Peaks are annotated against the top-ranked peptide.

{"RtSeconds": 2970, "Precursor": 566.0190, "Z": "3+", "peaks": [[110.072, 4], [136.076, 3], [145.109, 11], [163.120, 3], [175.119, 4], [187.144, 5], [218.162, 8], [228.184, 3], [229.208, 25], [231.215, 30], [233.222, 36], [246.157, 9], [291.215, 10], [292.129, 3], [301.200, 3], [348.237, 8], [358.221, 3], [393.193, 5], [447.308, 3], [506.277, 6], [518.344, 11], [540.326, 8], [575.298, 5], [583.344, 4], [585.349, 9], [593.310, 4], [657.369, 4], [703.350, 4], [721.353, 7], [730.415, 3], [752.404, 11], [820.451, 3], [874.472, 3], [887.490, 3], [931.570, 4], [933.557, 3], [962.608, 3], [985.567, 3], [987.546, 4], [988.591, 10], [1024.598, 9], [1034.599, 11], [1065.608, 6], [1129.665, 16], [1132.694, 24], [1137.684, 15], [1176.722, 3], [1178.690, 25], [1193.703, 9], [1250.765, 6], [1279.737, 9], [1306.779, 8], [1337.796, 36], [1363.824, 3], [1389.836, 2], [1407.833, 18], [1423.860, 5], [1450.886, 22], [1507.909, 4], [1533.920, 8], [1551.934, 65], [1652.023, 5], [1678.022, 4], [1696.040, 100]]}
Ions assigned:
| m/z | ion |
|---|---|
| 291.22 | y1 |
| 348.24 | y2 |
| 447.31 | y3 |
| 518.34 | y4 |
| 752.40 | y6 |
| 1024.60 | y7 |
| 1137.68 | y8 |
| 1250.77 | y9 |
| 1337.80 | y10 |
| 1450.89 | y11 |
| 246.16 | b1 |
| 1178.69 | b8 |
| 218.16 | a1 |
| 1696.04 | prec |
| 145.11 | tag ion |
Match: [+144.1021]-TISIIK[+144.1021]PDAVGK[+144.1021] plus a sodium ion in place of a proton (+21.982 Da), site not determined
P(correct): 90%
Other possibilities: -
Organism: Neisseria gonorrhoeae

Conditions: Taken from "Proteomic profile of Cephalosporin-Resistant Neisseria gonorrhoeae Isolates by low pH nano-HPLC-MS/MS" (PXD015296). Sampled organism(s): Neisseria gonorrhoeae. Cells grown 20 h on GC agar, lysed in urea/SDS with sonication, reduced, alkylated, acetone-precipitated, trypsin-digested, iTRAQ 4plex labelled and pooled; high-pH RP fractionation into 12 fractions; nano-LC C18 on Q Exactive. Sample details: material: cells; medium: GC agar; time: 20 h growth; extract: whole-cell lysate, tryptic peptides; itraq channels: reference strain ATCC 49226 (114) and three cephalosporin-resistant clinical isolates (115, 116, 117). enzyme=trypsin. Acquisition was done on Q Exactive.